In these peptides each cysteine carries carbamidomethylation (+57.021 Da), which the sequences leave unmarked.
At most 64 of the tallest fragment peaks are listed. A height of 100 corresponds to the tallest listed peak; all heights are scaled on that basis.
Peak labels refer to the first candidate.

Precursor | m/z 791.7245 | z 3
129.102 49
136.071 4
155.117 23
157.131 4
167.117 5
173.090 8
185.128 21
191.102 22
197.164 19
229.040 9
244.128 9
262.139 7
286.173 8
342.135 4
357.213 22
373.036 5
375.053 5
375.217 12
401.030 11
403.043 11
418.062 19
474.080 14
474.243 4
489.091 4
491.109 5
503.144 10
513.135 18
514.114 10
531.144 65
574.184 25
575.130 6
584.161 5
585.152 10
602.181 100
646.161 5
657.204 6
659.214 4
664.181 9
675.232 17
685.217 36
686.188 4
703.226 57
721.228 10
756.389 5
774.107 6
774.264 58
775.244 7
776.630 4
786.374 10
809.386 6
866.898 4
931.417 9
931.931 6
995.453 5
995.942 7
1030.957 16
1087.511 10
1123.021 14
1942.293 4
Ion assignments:
* 474.243 = y8 2+
* 756.389 = b7
* 809.386 = y15 2+
* 866.898 = y16 2+
* 931.417 = y17 2+
* 995.453 = y18 2+
* 1030.957 = y19 2+
* 1087.511 = y20 2+
* 1123.021 = y21 2+
Sequences that fit:
  KALAQEDQGAGEVERTSRAVEE	0.90
Mods: none
Formula: C96H161N31O39
Calculated monoisotopic mass: 2372.1568 Da
Mass error: -2.2 ppm
Backbone bonds with an ion: 8 of 21
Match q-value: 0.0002
Taxon: Homo sapiens
Precursor neutral mass: 2372.152 Da
Residues whose order the peaks leave open: Q8-E14, R15-E22

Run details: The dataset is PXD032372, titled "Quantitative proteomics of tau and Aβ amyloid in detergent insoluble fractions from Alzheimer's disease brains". The sample was sourced from Homo sapiens. Sample details: material: frontal cortex; clinical group: Alzheimer's disease. Proteins were digested with Lys-N. The spectra come from Orbitrap Eclipse, and fragmentation was by HCD.